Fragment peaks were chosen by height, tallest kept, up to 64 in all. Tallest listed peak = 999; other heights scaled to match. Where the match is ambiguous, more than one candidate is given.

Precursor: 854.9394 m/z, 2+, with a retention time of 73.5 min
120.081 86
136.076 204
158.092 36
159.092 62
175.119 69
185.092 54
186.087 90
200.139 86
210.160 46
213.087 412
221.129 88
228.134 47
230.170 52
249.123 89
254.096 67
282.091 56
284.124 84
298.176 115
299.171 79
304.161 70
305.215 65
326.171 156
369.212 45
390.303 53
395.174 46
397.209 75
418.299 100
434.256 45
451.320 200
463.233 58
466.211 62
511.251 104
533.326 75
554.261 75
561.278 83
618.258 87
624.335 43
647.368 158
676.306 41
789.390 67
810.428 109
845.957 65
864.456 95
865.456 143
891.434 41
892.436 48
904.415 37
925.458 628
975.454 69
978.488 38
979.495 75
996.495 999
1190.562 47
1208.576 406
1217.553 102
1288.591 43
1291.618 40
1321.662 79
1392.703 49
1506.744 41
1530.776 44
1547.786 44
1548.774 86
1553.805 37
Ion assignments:
m/z 418.30: b1
m/z 533.33: b2
m/z 647.37: b3
m/z 810.43: b4
m/z 925.46: b5
m/z 996.50: b6
m/z 1208.58: b8
m/z 1321.66: b9
m/z 1392.70: b10
m/z 1506.74: b11
m/z 299.17: y3-H2O
m/z 978.49: b6-H2O
m/z 1190.56: b8-H2O
m/z 390.30: a1
m/z 158.09: int. AN-CO
m/z 185.09: int. PD-CO
m/z 186.09: int. AN
m/z 200.14: int. NI-CO
m/z 213.09: int. PD
m/z 228.13: int. NI
m/z 284.12: int. DAP
m/z 326.17: int. PDI
m/z 397.21: int. APDI
m/z 511.25: int. PDIAN
m/z 624.34: int. PDIANI
m/z 136.08: immonium Y
m/z 305.22: whole tag
Possible identities:
  (+304.21)-LDNYDAPDIANIA (prob. 99%)
Monoisotopic mass: 1707.8640 Da
Intensity explained: 63%
Bond coverage: 10 of 12
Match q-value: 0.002
Observed mass: 1707.864 Da
Cleavage: one end was not made by the enzyme

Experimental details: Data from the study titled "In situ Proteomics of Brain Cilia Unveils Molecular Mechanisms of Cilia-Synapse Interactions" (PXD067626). Sampled organism(s): Mus musculus. Recorded for this sample: extract: streptavidin-enriched biotinylated proteins; fraction: fraction 3. Enzyme used for proteolysis: trypsin. The data were collected using HCD fragmentation.